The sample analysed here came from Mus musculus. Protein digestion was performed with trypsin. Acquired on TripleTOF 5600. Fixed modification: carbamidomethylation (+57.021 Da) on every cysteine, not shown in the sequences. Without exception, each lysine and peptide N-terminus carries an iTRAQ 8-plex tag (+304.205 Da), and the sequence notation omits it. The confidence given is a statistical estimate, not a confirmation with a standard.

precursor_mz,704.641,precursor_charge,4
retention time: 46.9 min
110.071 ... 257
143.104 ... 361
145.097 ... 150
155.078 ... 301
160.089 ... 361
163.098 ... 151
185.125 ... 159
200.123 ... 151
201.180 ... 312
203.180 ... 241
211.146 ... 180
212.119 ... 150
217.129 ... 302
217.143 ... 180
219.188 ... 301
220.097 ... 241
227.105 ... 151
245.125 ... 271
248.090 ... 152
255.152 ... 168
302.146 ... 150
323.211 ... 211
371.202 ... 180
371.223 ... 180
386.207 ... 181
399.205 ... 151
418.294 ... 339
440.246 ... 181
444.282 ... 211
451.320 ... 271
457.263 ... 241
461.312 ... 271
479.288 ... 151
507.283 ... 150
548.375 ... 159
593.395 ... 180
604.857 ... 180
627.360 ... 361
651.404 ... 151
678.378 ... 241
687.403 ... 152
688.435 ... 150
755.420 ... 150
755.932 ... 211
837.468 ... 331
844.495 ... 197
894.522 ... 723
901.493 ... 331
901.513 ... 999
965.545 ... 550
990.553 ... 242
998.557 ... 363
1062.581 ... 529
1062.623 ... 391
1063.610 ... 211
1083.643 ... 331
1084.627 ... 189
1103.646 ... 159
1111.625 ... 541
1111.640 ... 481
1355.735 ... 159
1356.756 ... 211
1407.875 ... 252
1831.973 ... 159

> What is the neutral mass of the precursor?
Mass (neutral) 2814.535 Da, computed as (m/z − 1.00728) × 4.

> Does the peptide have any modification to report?
No, nothing to report.

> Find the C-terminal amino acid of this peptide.
Arginine [R].

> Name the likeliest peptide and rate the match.
RPEVDPLPFPGPFPAGPLAVAGGPR
Certainty: 0.99

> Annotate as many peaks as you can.
901.51 = b(5); 894.52 = y(10); 965.55 = y(11); 1111.64 = b(7); 1062.62 = y(12); 998.56 = b(6); 627.36 = y(7); 1083.64 = a(7); 461.31 = b(1); 678.38 = b(9)++; 386.21 = y(4); 604.86 = b(8)++; 1355.74 = b(9); 687.40 = b(3); 755.42 = b(11)++

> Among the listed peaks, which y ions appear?
y4, y7, y10, y11 and y12.

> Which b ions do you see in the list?
b1, b3, b5, b6, b7, b8, b9 and b11.